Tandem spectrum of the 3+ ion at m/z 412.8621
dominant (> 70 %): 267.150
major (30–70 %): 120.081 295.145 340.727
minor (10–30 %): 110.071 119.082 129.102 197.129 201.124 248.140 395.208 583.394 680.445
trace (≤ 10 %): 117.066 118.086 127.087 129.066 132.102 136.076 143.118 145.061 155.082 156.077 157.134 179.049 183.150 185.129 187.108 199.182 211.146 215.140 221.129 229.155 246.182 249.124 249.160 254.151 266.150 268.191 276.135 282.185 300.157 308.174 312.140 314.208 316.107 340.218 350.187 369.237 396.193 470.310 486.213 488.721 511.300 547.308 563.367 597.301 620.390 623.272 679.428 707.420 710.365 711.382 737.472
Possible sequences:
#1 ELEEIHGIHC[Carbamidomethyl] (prob. 0.40)
#2 something else (prob. 0.60)
Neutral mass: 1235.564 Da
Labelled peaks: 179.049 y1+ +C[Carbamidomethyl]; 316.107 y2+ +H; 486.213 y4+ +GI; 623.272 y5+ +H; 312.140 y5++; 488.721 y8-H2O++; 215.140 a2+; 110.071 imm. H

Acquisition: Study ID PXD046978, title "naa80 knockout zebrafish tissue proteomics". The sample analysed here came from Danio rerio. Experimental condition: material: gut; genotype: wild type. The peptides result from digestion with trypsin. Spectra from Orbitrap Exploris 480, fragmentation method HCD.